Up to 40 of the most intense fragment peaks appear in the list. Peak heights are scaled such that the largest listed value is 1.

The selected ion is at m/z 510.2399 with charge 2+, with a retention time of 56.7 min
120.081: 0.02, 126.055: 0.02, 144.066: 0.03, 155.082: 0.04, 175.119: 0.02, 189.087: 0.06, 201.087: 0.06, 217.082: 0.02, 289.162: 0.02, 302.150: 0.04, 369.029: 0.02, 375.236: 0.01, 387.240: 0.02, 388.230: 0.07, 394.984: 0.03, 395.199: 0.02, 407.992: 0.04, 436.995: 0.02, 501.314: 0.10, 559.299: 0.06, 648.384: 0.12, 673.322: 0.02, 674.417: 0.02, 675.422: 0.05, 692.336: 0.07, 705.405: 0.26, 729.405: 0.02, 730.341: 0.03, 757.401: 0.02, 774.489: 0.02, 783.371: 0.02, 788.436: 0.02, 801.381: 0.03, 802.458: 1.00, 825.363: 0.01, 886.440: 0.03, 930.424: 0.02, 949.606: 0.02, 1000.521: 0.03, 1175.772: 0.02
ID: MPTTLEGAEA - 0.90
Elemental formula: C42H70N10O17S
Error: +1.1 ppm
Share of listed intensity explained: 9%
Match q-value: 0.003
Neutral mass: 1018.465 Da
Stretches of unproven order: M1-E6
Fragment assignments: 201.087 y2-H2O | 302.150 a3 | 673.322 b6 | 730.341 b7 | 783.371 b8-H2O | 801.381 b8 | 930.424 b9
Another precursor seems to contribute: DTPGFIVNR, 2+, precursor 509.77. Ions: 175.119 y1 | 217.082 b2 | 289.162 y2 | 388.230 y3 | 501.314 y4 | 648.384 y5 | 705.405 y6 | 802.458 y7

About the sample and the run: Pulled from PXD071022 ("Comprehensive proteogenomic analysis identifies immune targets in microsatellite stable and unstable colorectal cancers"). Taxonomy: Homo sapiens. Conditions of this sample: material: primary tumor tissue (colon); clinical group: colorectal adenocarcinoma; extract: HLA class I peptides (W6/32 immunoprecipitation). Measurement was carried out with no protease digestion. The data come from Orbitrap Ascend.